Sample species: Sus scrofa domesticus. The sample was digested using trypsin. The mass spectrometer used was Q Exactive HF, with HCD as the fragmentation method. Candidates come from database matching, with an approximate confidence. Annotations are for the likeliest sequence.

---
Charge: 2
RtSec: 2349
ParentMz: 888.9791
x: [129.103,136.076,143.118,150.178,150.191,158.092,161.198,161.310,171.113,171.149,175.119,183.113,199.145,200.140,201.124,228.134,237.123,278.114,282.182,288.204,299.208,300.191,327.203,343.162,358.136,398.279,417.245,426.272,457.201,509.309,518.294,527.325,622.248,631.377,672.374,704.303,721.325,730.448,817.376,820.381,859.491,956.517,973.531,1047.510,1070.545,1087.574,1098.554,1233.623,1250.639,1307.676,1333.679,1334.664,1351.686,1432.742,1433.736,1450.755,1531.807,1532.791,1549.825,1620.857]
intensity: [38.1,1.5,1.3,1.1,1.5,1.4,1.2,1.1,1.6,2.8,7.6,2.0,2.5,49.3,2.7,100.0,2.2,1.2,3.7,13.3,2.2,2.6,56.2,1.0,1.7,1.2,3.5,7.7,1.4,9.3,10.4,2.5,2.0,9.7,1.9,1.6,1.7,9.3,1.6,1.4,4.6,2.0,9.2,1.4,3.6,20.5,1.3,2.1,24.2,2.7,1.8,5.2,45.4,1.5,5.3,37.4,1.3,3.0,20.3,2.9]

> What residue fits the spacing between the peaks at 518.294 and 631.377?
The gap amounts to 113.083; the matching residue is leucine or isoleucine (L/I) at residue mass 113.084.

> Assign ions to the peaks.
175.119,y1
288.204,y2
417.245,y3
518.294,y4
631.377,y5
730.448,y6
859.491,y7
973.531,y8
1087.574,y9
1250.639,y10
1351.686,y11
1450.755,y12
1549.825,y13
1620.857,y14
228.134,b2
327.203,b3
426.272,b4
527.325,b5
1047.510,b9
158.092,y1-NH3
1070.545,y9-NH3
1233.623,y10-NH3
1333.679,y11-H2O
1334.664,y11-NH3
1432.742,y12-H2O
1433.736,y12-NH3
1531.807,y13-H2O
1532.791,y13-NH3
509.309,b5-H2O
672.374,b6-H2O
129.103,a1
200.140,a2
299.208,a3
398.279,a4
143.118,internal AV-CO
171.113,internal AV
171.149,internal VV-CO
183.113,internal VT-H2O
199.145,internal VV
201.124,internal VT
278.114,internal YN
282.182,internal VVT-H2O
300.191,internal VVT
343.162,internal NEV
358.136,internal NNE
457.201,internal NNEV
136.076,imm(Y)

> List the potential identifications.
{"[Carbamidomethyl]-VAVVTYNNEVITEIR": "85%"}

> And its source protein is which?
Collagen alpha-3(VI) chain (COL6A3, A0A8D0XST9), residues 2444 to 2458 (not unique: other genes encoding it, 49).

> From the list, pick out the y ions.
y1, y2, y3, y4, y5, y6, y7, y8, y9, y10, y11, y12, y13 and y14.

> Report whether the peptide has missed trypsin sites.
None were missed.